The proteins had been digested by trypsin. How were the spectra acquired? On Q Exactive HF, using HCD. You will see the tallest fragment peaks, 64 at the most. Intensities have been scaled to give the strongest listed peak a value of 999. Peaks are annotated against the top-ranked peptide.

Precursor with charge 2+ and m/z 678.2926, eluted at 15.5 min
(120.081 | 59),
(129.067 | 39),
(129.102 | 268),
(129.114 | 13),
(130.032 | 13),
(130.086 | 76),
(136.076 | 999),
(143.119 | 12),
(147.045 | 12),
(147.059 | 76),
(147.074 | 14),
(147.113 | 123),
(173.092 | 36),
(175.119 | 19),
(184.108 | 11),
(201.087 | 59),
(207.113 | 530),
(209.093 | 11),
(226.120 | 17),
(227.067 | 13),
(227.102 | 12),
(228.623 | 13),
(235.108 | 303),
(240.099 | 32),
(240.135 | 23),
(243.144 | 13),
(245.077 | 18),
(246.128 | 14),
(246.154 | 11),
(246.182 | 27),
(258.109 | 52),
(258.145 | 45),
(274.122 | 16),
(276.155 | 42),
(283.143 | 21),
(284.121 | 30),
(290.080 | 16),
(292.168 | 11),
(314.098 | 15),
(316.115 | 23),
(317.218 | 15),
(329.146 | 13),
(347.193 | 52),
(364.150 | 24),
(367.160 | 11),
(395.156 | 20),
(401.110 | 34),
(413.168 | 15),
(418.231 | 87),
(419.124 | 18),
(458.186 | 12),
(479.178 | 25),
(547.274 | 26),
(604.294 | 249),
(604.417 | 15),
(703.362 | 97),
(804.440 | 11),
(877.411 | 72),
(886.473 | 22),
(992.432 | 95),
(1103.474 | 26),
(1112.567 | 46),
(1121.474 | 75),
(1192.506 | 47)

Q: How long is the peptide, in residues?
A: Peptide length = 12 residues.

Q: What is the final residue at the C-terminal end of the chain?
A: Residue: lysine (K).

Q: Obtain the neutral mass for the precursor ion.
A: 1354.571 Da [(m/z − 1.00728) × 2].

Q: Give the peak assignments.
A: 147.113 [y1+], 276.155 [y2+], 347.193 [y3+], 418.231 [y4+], 547.274 [y5+], 604.294 [y6+], 703.362 [y7+], 877.411 [y8+], 992.432 [y9+], 1121.474 [y10+], 1192.506 [y11+], 235.108 [b2+], 364.150 [b3+], 479.178 [b4+], 129.102 [y1-H2O+], 130.086 [y1-NH3+], 258.145 [y2-H2O+], 1103.474 [y10-H2O+], 207.113 [a2+], 173.092 [int AE-CO], 201.087 [int AE], 227.067 [int ED-H2O], 240.099 [int GEA-H2O], 245.077 [int ED], 246.128 [int C(pam)V-CO], 258.109 [int GEA], 274.122 [int C(pam)V], 290.080 [int DC(pam)], 316.115 [int AED], 329.146 [int GEAA], 401.110 [int EDC(pam)-H2O], 419.124 [int EDC(pam)], 136.076 [imm(Y)]

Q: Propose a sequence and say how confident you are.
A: YAEDC(pam)VGEAAEK [90%]

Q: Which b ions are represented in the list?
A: b2, b3 and b4.

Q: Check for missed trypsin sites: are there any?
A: None present.